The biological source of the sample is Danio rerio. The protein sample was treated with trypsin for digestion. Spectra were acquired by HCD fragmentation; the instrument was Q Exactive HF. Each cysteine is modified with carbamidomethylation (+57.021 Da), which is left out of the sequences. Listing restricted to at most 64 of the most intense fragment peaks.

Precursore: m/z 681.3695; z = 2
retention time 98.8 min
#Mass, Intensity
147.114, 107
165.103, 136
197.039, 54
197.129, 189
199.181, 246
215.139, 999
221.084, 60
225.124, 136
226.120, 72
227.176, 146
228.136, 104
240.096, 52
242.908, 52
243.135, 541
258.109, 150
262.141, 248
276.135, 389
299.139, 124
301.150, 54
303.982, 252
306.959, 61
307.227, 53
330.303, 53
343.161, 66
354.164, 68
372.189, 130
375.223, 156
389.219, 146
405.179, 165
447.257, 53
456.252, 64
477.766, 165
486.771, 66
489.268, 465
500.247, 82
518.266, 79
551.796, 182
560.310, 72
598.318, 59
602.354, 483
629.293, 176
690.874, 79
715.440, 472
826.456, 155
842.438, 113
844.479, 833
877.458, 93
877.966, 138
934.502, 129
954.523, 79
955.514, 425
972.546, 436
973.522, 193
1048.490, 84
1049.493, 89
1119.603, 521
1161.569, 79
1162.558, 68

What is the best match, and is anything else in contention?
ELFQELLNLDK - near certain, 99%

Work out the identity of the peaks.
- y1 +K, 147.114
- y2 +D, 262.141
- y3 +L, 375.223
- y4 +N, 489.268
- y5 +L, 602.354
- y6 +L, 715.440
- y7 +E, 844.479
- y8 +Q, 972.546
- y8++, 486.771
- y9 +F, 1119.603
- y9++, 560.310
- b2 +EL, 243.135
- b4 +FQ, 518.266
- y8-H2O, 954.523
- y8-NH3, 955.514
- y8-H2O++, 477.766
- y9-NH3++, 551.796
- b2-H2O, 225.124
- b3-H2O, 372.189
- b4-H2O, 500.247
- b5-H2O, 629.293
- a2, 215.139
- int. LL-CO, 199.181
- int. LL, 227.176
- int. LN, 228.136
- int. QE, 258.109
- int. FQ, 276.135
- int. NLD, 343.161
- int. LFQ, 389.219
- int. FQE, 405.179

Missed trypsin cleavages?
Missed cleavages: none.

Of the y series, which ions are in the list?
y1, y2, y3, y4, y5, y6, y7, y8 and y9.

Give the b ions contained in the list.
b2 and b4.